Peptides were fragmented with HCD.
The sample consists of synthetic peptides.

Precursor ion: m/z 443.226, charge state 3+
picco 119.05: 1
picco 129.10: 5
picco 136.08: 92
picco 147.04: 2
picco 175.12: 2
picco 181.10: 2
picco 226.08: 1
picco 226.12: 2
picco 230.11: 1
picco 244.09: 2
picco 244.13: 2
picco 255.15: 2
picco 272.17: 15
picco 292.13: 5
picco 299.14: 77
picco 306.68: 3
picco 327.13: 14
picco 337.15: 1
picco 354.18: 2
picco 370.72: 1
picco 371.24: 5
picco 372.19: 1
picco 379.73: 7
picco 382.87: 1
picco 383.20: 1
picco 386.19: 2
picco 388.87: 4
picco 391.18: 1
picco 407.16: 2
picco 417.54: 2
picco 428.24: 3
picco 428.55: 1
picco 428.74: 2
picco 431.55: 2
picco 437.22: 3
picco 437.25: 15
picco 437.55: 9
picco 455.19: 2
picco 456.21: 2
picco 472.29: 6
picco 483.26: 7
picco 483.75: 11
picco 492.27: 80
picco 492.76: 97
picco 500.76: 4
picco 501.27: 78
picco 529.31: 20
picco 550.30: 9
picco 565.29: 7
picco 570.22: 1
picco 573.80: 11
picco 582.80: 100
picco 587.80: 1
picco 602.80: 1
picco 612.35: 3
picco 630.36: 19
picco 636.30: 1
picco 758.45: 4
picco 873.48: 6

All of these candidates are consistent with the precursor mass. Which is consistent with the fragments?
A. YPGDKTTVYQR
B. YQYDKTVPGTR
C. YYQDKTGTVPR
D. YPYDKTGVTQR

C, i.e. YYQDKTGTVPR. How many b and y ions match? 2 for A, 11 for B, 15 for C and 2 for D.

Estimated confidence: almost certain
Fragment matches:
mz,ion
136.08,imm. Y
175.12,y1
244.09,int QD
244.13,int DK
255.15,y2-NH3
272.17,y2
292.13,int YQ
299.14,a2
306.68,y6-H2O 2+
327.13,b2
370.72,y7-H2O 2+
371.24,y3
372.19,int QDK
379.73,y7 2+
388.87,y10 3+
391.18,b6-H2O 2+
407.16,int YQD
428.24,y8-H2O 2+
437.25,y8 2+
437.55,parent-NH3 3+
455.19,b3
472.29,y4
492.27,y9-H2O 2+
492.76,y9-NH3 2+
501.27,y9 2+
529.31,y5
570.22,b4
573.80,y10-H2O 2+
582.80,y10 2+
612.35,y6-H2O
630.36,y6
758.45,y7
873.48,y8